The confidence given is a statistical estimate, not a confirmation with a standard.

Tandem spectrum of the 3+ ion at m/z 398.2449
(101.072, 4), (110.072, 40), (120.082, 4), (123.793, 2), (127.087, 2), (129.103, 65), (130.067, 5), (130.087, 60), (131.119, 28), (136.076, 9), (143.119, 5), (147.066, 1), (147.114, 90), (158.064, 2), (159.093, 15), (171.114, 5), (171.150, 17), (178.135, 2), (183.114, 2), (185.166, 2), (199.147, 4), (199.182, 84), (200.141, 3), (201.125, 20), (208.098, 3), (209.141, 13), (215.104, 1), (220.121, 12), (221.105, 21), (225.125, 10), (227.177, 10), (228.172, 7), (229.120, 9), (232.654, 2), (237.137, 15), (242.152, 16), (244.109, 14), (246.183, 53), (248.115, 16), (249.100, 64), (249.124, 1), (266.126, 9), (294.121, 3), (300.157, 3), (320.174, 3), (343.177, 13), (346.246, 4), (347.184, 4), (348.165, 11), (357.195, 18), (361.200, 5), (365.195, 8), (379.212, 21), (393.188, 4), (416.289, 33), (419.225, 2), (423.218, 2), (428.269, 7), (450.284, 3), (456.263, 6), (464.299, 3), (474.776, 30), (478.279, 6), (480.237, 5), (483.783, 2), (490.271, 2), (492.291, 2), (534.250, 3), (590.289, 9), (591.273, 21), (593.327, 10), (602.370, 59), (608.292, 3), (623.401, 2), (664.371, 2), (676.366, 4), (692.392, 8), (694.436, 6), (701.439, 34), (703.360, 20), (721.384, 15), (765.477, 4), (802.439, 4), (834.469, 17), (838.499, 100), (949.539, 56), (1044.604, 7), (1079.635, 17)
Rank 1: LLQHVWGIVK
How sure: firm, 99%
Modified residues: none; Elemental formula: C58H93N15O12; Calculated monoisotopic mass: 1191.7128 Da; Share of listed intensity explained: 67%; Bond coverage: 9 of 9; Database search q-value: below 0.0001; Taxon: Bacillus subtilis; Neutral mass: 1191.713 Da
Assignments:
101.072  Imm-Q
110.072  Imm-H
129.103  y1-H2O
130.087  y1-NH3
143.119  int. GI-CO
147.114  y1
159.093  Imm-W
171.114  int. GI
199.182  a2
209.141  int. HV-CO
227.177  b2
228.172  y2-H2O
237.137  int. HV
242.152  int. LQ
244.109  int. WG
246.183  y2
266.126  int. QH
343.177  int. VWG
357.195  int. WGI
365.195  int. QHV
379.212  int. LQH
416.289  y4
423.218  int. HVW
456.263  int. VWGI
464.299  a4
478.279  int. LQHV
480.237  int. HVWG
483.783  y8++
492.291  b4
602.370  y5
701.439  y6
834.469  b7
838.499  y7
949.539  y8-NH3
1079.635  y9

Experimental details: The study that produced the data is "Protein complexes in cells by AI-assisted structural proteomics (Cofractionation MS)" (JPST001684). organism=Bacillus subtilis subsp. subtilis str. 168. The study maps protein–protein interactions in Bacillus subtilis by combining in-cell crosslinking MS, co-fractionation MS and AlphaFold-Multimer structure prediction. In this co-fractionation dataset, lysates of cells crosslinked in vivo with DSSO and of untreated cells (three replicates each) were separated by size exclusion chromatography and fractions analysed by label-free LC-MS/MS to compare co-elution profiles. Sample conditions: strain: 168. The proteins underwent trypsin digestion. The instrument used was Q Exactive.